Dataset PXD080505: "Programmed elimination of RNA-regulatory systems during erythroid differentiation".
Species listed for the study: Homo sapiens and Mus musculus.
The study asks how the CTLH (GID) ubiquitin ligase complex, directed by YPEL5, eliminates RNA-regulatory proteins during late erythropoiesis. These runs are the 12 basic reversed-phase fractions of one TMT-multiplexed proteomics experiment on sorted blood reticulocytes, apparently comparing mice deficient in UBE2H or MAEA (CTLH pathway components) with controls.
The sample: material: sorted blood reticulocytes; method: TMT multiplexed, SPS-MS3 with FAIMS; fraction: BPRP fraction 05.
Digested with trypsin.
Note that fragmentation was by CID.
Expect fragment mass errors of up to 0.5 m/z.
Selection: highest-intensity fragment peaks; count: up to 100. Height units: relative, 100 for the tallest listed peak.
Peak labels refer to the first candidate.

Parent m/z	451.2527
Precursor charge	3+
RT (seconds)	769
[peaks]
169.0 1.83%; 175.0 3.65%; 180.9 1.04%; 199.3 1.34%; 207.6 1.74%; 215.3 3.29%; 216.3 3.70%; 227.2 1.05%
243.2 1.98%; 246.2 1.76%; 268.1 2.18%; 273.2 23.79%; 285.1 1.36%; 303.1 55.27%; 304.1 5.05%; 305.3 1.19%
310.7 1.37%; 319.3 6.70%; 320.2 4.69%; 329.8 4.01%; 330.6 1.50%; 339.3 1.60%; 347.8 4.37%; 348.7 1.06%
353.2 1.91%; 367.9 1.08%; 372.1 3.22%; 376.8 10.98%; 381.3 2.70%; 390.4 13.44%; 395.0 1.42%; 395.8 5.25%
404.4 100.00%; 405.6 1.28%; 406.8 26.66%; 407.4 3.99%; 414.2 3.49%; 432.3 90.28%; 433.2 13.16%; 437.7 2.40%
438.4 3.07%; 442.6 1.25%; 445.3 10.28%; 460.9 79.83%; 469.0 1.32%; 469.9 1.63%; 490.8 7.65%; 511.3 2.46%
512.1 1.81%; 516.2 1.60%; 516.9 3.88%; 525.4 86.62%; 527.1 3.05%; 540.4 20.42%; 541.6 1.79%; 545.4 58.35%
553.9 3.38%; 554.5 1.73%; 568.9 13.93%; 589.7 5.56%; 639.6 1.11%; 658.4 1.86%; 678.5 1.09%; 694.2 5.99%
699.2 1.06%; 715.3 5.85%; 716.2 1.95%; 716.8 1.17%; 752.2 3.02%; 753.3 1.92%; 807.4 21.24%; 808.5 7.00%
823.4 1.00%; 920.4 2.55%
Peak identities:
- 175.0: y1
- 273.2: y5^2
- 303.1: y3
- 319.3: b6^2
- 329.8: y6^2
- 347.8: b7^2
- 372.1: b3
- 404.4: b8^2
- 406.8: y8^2
- 414.2: y4-18
- 432.3: y4
- 433.2: y4 iso1
- 445.3: p-18^3
- 460.9: b9^2
- 490.8: y10^2
- 525.4: b10^2
- 540.4: b5
- 541.6: b5 iso1
- 545.4: y5
- 553.9: b11^2
- 568.9: y11^2
- 694.2: b7
- 715.3: y7
- 716.2: y7 iso1
- 807.4: b8
- 808.5: b8 iso1
- 920.4: b9
What it could be:
  SQRPAPGLLEGAR | near certain
PTMs: none
Molecular formula: C57H98N20O18
Error: -0.4 ppm
Explained intensity: 84%
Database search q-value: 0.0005
Source protein: E3 ubiquitin-protein ligase TRIM58 (Trim58, Q5NCC9)
Residues: 239-251
Protein's organism: Mus musculus
Residues the ladder does not order: S1-Q2, P4-A5